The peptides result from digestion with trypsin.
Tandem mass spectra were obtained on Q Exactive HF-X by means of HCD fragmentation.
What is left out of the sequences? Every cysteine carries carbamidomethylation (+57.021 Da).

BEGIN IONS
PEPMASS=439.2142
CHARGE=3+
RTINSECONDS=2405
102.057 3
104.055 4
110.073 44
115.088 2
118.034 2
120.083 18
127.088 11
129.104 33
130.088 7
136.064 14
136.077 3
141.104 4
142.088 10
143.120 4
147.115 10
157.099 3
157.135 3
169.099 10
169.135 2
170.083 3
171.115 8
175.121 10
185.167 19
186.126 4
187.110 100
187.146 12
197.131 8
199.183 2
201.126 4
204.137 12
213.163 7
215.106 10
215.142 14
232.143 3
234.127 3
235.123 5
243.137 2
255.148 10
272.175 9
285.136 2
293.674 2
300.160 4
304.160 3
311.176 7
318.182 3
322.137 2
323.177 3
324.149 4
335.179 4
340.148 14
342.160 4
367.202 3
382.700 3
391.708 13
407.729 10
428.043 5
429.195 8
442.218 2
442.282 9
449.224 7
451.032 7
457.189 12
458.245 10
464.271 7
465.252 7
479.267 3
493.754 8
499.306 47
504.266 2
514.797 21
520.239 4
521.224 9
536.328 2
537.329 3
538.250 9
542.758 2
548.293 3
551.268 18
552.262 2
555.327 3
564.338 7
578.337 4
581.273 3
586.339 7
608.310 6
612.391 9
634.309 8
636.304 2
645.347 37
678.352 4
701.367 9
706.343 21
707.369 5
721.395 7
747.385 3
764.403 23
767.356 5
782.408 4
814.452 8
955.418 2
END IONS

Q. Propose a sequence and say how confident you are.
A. DVDGFHPVNMGK
Posterior probability: 99%

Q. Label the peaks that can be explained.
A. y1 at 147.115 | y2 at 204.137 | y3 at 335.179 | y4 at 449.224 | y5 at 548.293 | y6 at 645.347 | y6++ at 323.177 | y7 at 782.408 | y7++ at 391.708 | y9++ at 493.754 | y10++ at 551.268 | b2 at 215.106 | y1-H2O at 129.104 | y1-NH3 at 130.088 | y2-H2O at 186.126 | y10-NH3++ at 542.758 | a2 at 187.110 | int(PVN) at 311.176 | int(GFH) at 342.160 | int(PVNM) at 442.218 | int(DGFH) at 457.189 | immonium M at 104.055 | immonium H at 110.073 | immonium F at 120.083
Likely interfering peptide: IGEIFNGK, 2+, precursor 439.25. Ions: b2 at 171.115 | b3 at 300.160 | y3 at 318.182 | y4 at 465.252 | y5 at 578.337 | y7 at 764.403